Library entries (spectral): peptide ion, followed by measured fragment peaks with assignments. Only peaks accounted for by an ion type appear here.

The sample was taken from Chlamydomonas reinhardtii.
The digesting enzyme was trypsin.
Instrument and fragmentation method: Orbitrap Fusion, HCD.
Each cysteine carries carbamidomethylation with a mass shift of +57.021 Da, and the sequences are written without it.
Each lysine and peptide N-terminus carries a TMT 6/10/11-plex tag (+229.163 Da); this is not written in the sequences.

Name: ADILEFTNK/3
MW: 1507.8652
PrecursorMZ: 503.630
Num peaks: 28
102.055 10 Imm-E
120.081 62 Imm-F
221.128 6 internal-FT-CO
230.170 18 cleaved tag
231.112 4 internal-FT-H2O
245.663 3 y2^2
249.124 6 internal-FT
287.674 3 y3-NH3^2
360.716 3 y4-H2O^2
376.276 35 y1
416.235 41 b2
473.292 9 y2-NH3
490.319 65 y2
529.319 79 b3
574.342 6 y3-NH3
591.368 55 y3
614.409 6 a4
642.404 57 b4
720.430 7 y4-H2O
721.416 5 y4-NH3
738.436 22 y4
743.448 11 a5
771.446 100 b5
849.467 7 y5-H2O
850.457 4 y5-NH3
867.480 8 y5
890.521 4 a6
918.519 10 b6
Confidence: 99%

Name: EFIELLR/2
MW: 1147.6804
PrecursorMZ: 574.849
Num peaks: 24
120.081 6 Imm-F
158.092 9 y1-NH3
175.119 57 y1
230.171 17 cleaved tag
271.177 14 y2-NH3
288.203 4 y2
331.218 6 a1
359.213 19 b1
384.261 4 y3-NH3
401.287 25 y3
478.287 3 a2
506.282 17 b2
530.334 6 y4
565.845 10 parent-H2O^2
591.374 4 a3
619.367 25 b3
643.416 9 y5
720.416 7 a4
748.410 100 b4
790.485 27 y6
833.500 7 a5
861.494 70 b5
946.577 3 a6
974.573 23 b6
Confidence: 99%

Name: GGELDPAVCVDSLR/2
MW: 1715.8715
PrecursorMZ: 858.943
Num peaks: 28
175.119 9 y1
230.171 8 cleaved tag
287.192 3 b1
344.214 2 b2
375.235 27 y3
445.261 3 a3
473.256 12 b3
490.263 2 y4
558.344 2 a4
586.341 6 b4
589.332 2 y5
642.293 2 internal-PAVCVD
701.368 96 b5
749.362 5 y6
841.462 2 a7
848.435 2 y7
849.941 7 parent-H2O^2
869.458 10 b7
919.466 1 y8
968.528 11 b8
998.506 1 y9-H2O
999.496 2 y9-NH3
1016.522 100 y9
1128.561 4 b9
1131.548 5 y10
1227.630 2 b10
1244.637 4 y11
1342.655 5 b11
Confidence: 99%

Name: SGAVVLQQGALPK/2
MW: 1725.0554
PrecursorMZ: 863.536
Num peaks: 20
230.170 24 cleaved tag
376.276 14 y1
445.261 18 b3
473.329 100 y2
516.337 7 a4
544.330 34 b4
586.414 13 y3
643.399 44 b5
714.474 22 y5
756.483 30 b6
842.532 14 y6
884.542 22 b7
953.569 7 y7-NH3
970.590 15 y7
1012.599 15 b8
1069.620 10 b9
1083.676 18 y8
1140.659 31 b10
1182.745 10 y9
1253.742 32 b11
Confidence: 99%